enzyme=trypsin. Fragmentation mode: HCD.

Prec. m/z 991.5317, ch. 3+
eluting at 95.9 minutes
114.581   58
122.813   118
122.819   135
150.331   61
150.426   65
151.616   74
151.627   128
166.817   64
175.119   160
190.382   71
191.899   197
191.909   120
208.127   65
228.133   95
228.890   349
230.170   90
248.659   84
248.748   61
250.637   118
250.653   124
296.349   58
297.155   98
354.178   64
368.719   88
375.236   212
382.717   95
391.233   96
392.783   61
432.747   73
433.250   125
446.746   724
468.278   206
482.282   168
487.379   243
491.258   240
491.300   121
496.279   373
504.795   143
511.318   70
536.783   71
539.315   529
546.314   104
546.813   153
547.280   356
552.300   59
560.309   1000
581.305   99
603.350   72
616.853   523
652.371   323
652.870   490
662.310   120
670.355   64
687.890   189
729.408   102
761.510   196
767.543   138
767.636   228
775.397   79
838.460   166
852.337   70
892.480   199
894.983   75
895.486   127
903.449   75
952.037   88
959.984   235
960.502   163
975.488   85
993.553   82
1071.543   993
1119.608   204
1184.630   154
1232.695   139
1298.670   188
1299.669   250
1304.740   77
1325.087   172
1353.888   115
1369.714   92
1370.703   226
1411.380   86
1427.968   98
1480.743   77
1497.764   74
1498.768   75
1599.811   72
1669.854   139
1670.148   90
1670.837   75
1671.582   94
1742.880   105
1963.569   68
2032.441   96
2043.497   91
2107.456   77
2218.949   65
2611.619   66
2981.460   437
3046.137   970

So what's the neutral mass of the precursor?
2971.573 Da. Working: subtract the proton mass 1.00728 from the m/z, then multiply by 3.

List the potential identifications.
[+229.1629]-THAPQQVQIAATQANLPAQIDGDTVR
How sure: 0.99

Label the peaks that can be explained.
y1 175.119; internal QV 228.133; cleaved tag 230.170; internal APQ 297.155; internal PQQ 354.178; y3 375.236; b5²⁺ 382.717; b6²⁺ 446.746; b2 468.278; b7²⁺ 496.279; a3 511.318; b3 539.315; y5 547.280; b8²⁺ 560.309; internal PQQVQ 581.305; b9²⁺ 616.853; b10²⁺ 652.371; b10²⁺ 13C 652.870; y6 662.310; b11²⁺ 687.890; b12-H2O²⁺ 729.408; y7 775.397; b6 892.480; b15²⁺ 894.983; b15²⁺ 13C 895.486; y8 903.449; y10 1071.543; b8 1119.608; y11 1184.630; b9 1232.695; y12 1298.670; b23²⁺ 1299.669; y13 1369.714; y14-NH3 1480.743; y14 1497.764; y14 13C 1498.768; y16 1669.854